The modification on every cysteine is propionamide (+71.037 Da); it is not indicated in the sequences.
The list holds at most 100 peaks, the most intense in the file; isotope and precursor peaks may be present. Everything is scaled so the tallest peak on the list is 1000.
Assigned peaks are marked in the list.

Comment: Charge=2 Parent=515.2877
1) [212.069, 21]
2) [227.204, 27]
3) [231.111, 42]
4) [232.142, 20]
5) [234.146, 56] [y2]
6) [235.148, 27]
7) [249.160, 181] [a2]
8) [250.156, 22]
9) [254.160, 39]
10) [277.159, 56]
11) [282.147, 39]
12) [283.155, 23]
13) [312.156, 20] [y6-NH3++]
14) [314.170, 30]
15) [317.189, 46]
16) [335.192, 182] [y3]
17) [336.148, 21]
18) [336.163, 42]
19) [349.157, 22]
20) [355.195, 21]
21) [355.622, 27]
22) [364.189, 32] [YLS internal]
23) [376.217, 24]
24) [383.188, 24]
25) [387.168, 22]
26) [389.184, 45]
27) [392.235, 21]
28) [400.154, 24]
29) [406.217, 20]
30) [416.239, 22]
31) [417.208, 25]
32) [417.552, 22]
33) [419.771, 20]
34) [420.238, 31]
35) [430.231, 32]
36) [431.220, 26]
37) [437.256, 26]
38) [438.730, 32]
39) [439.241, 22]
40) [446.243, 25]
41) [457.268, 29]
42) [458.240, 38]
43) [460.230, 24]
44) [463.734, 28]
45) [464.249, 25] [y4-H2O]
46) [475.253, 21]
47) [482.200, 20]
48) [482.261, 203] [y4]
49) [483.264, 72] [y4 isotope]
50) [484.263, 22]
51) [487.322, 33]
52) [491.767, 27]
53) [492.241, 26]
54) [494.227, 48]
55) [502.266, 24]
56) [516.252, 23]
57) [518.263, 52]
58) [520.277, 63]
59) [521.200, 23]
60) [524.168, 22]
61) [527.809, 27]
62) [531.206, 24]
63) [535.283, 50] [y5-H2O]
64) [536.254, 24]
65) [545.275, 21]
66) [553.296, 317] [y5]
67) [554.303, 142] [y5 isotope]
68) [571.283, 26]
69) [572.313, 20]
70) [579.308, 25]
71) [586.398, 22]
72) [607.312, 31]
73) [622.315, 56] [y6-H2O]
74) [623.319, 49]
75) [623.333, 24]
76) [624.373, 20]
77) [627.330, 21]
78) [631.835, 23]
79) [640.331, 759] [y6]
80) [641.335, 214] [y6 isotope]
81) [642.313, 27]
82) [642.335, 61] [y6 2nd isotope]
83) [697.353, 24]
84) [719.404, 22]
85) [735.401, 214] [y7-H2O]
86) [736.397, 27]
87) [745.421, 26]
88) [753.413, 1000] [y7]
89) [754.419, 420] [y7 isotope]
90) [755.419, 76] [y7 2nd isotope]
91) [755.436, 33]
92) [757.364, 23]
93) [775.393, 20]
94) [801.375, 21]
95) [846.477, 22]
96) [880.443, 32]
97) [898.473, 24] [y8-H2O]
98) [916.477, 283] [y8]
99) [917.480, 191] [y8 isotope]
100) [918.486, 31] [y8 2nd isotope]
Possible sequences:
* LYLSAFTSK [confident, 99%]
Modifications: none | Theoretical neutral mass: 1028.5542 Da | Mass error: +6.4 ppm | Intensity explained: 68% | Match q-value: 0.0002 | Protein match: Thy-1 membrane glycoprotein (THY1, P04216) | Protein's organism: Homo sapiens | Precursor neutral mass: 1028.561 Da | Cleavage: one end was not made by the enzyme | Order not shown by the fragments: S8-K9

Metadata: The sample was obtained from Homo sapiens. Experimental condition: material: cerebral cortex; clinical group: chronic traumatic encephalopathy; extract: sarkosyl-insoluble fraction. Enzyme: trypsin. MS used: timsTOF Pro.